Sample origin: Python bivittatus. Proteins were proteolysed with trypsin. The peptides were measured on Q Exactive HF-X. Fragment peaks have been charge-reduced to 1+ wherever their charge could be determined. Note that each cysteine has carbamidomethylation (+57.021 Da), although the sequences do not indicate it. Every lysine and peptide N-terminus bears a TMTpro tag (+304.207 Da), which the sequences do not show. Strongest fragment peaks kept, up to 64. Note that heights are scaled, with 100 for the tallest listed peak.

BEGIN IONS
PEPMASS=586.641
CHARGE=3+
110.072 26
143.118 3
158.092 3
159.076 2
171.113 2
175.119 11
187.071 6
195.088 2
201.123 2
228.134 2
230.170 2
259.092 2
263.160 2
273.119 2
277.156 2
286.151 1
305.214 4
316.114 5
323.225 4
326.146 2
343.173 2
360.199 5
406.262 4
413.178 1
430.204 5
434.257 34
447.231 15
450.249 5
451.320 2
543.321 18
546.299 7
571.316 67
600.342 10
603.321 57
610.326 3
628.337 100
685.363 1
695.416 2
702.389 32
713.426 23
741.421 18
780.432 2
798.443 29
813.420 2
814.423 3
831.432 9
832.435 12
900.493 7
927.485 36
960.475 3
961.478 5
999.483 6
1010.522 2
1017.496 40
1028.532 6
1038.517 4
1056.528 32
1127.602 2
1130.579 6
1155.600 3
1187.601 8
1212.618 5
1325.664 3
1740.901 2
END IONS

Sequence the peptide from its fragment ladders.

With m/z 586.641 and charge 3+, the precursor has a neutral mass of 1756.901 Da.

From a start of water plus a proton (19.018), the y ions read from the C-terminal end:
y1 175.119: +156.101 = R
y3 360.199: +185.080 = possibly A + N, or G + Q (order not shown)
y4 447.231: +87.032 = S
y5 546.299: +99.068 = V
y6 603.321: +57.022 = G
y7 702.389: +99.068 = V
y8 831.432: +129.043 = E
y9 960.475: +129.043 = E
y10 1017.496: +57.021 = G
y11 1130.579: +113.083 = L/I
y12 1187.601: +57.022 = G
Taking the last y ion from MH+ leaves 570.31 = possibly E + H, after taking off the terminal +304.21 (order not shown)

In the b series, reading runs from the N-terminus and begins at a proton (1.007):
b1 434.257: +433.250 = E with the terminal +304.21
b2 571.316: +137.059 = H
b3 628.337: +57.021 = G
b4 741.421: +113.084 = L/I
b5 798.443: +57.022 = G
b6 927.485: +129.042 = E
b7 1056.528: +129.043 = E
b8 1155.600: +99.072 = V
b9 1212.618: +57.018 = G

That gives EHGLGEEVGVS<185.080>R; these steps do not settle the rest. Each L may be isoleucine.

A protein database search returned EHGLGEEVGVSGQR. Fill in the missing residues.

185.080: GQ, 185.080 by calculation
The whole peptide comes to 1756.903 Da, against 1756.901 measured.

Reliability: 99%
Peaks accounted for:
  110.072 imm H
  143.118 GL-CO internal
  158.092 y1-NH3
  159.076 GE-CO internal
  171.113 GL internal
  175.119 y1
  187.071 GE internal
  195.088 HG internal
  228.134 GLG internal
  259.092 EE internal
  273.119 SGQ internal
  277.156 b2-H2O(2+)
  286.151 y2-NH3
  305.214 cleaved tag
  316.114 GEE internal
  343.173 y3-NH3
  360.199 y3
  406.262 a1
  430.204 y4-NH3
  434.257 b1
  447.231 y4
  543.321 a2
  546.299 y5
  571.316 b2
  600.342 a3
  603.321 y6
  610.326 b3-H2O
  628.337 b3
  685.363 y7-NH3
  702.389 y7
  713.426 a4
  741.421 b4
  780.432 b5-H2O
  798.443 b5
  813.420 y8-H2O
  831.432 y8
  927.485 b6
  960.475 y9
  999.483 y10-H2O
  1017.496 y10
  1028.532 a7
  1038.517 b7-H2O
  1056.528 b7
  1127.602 a8
  1130.579 y11
  1155.600 b8
  1187.601 y12
  1212.618 b9